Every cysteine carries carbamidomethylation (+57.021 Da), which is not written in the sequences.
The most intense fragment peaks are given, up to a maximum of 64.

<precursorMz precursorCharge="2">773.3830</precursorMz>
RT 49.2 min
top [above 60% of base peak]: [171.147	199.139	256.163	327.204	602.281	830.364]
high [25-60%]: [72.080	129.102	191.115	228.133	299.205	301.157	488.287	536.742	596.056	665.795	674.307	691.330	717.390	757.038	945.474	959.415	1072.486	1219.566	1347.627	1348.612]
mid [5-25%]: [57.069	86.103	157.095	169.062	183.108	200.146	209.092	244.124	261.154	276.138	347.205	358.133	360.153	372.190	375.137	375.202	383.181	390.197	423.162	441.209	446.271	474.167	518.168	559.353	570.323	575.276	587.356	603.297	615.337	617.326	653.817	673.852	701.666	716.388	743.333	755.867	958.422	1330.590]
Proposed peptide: VVGAFLEGGNPDENK, probability 99%
PTMs: none
Monoisotopic mass: 1544.7471 Da
Share of listed intensity explained: 54%
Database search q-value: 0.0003
Observed mass: 1544.751 Da
Order not fixed by the main ion series: G8-N10, P11-D12, N14-K15
Peak labels: 830.364 [y8], 171.147 [a2], 602.281 [y5], 256.163 [b3], 327.204 [b4], 959.415 [y9], 228.133 [internal VGA], 665.795 [y13-17^2], 1219.566 [y11], 72.080 [immonium V], 129.102 [y1-18], 536.742 [y10^2], 1347.627 [y13], 674.307 [y13^2], 1072.486 [y10], 299.205 [a4], 390.197 [y3], 587.356 [b6], 261.154 [y2], 372.190 [y3-18], 1330.590 [y13-17], 716.388 [b7], 375.202 [internal VGAF], 358.133 [internal EGGN], 244.124 [y2-17]

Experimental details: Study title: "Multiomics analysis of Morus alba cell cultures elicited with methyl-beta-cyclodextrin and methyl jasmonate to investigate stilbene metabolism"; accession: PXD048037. Sampled organism(s): Morus alba. Experimental condition: material: suspension culture cells; extract: total protein, phenol extraction, tryptic digest. Digestion protease: trypsin. MS2 spectra: CID, acquired on 6550 iFunnel Q-TOF LC/MS.